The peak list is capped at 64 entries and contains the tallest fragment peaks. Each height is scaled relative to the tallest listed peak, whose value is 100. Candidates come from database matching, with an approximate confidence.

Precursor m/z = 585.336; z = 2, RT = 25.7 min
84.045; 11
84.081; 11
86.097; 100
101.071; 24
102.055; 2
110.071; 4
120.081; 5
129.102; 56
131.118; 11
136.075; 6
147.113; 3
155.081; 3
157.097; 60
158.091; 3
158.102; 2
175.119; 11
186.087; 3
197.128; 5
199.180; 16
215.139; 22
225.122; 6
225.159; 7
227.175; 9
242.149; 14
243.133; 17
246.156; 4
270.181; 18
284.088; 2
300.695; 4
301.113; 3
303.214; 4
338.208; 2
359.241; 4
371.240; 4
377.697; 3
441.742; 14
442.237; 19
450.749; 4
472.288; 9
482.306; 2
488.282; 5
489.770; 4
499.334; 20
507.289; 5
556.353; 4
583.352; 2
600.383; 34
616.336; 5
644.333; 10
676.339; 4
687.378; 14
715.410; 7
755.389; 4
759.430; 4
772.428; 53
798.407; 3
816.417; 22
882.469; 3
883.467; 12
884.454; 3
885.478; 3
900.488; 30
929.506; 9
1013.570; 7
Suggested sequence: (carb)-LLQGDTPVRK - firm
Elemental formula: C50H88N16O16; Calculated monoisotopic mass: 1168.6564 Da; Bond coverage: 8 of 9; From protein: Periostin (POSTN, Q15063); Organism: Homo sapiens; Neutral mass: 1168.657 Da; Stretches of unproven order: P7-V8
Ions assigned: 84.045 = imm Q-NH3; 84.081 = imm K-NH3; 86.097 = imm L/I; 101.071 = imm Q; 129.102 = a1; 147.113 = y1; 157.097 = b1; 158.091 = int(QG-CO); 158.102 = b1 iso1; 186.087 = int(QG); 197.128 = int(PV); 242.149 = int(LQ); 270.181 = b2; 300.695 = y5^2+; 301.113 = int(QGD); 303.214 = y2; 441.742 = y8-H2O^2+; 442.237 = y8-NH3^2+; 450.749 = y8^2+; 482.306 = y4-NH3; 499.334 = y4; 507.289 = y9^2+; 583.352 = y5-NH3; 600.383 = y5; 715.410 = y6; 772.428 = y7; 883.467 = y8-NH3; 900.488 = y8; 1013.570 = y9

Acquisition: Organism of origin: Homo sapiens. Experimental condition: material: lung tissue; clinical group: lung squamous cell carcinoma tumor; method: label-free LC-MS/MS, Q Exactive, basic reversed-phase fractionation; fraction: bRPLC fraction 01. Proteins were digested with trypsin. Fragmentation | HCD.